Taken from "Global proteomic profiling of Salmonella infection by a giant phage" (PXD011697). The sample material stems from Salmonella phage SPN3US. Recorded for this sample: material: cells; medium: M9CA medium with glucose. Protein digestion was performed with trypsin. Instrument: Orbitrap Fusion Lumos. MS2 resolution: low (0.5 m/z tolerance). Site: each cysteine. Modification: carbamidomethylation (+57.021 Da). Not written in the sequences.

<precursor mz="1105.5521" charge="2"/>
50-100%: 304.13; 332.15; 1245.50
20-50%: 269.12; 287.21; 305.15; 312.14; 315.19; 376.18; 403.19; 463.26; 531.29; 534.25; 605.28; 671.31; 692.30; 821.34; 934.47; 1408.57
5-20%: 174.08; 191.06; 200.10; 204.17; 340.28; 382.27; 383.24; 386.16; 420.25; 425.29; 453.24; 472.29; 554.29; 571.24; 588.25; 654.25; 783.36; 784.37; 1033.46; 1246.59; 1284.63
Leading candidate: W(diox)LAQGTIYPDVIESAASATGK
Confidence in the match: 0.90
Elemental formula: C98H152N24O34
Calculated monoisotopic mass: 2209.0903 Da
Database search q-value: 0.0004
Annotated peaks:
a(1)	191.06
y(2)	204.17
y(3)-H2O	287.21
a(2)	304.13
y(3)	305.15
b(2)	332.15
y(4)	376.18
b(3)-NH3	386.16
b(3)	403.19
y(5)	463.26
b(4)	531.29
y(6)	534.25
b(5)-NH3	571.24
b(5)	588.25
y(7)	605.28
b(6)-H2O	671.31
y(8)	692.30
b(7)-H2O	784.37
y(9)	821.34
y(10)	934.47
y(11)	1033.46
y(13)	1245.50
y(13) 13C	1246.59
y(14)	1408.57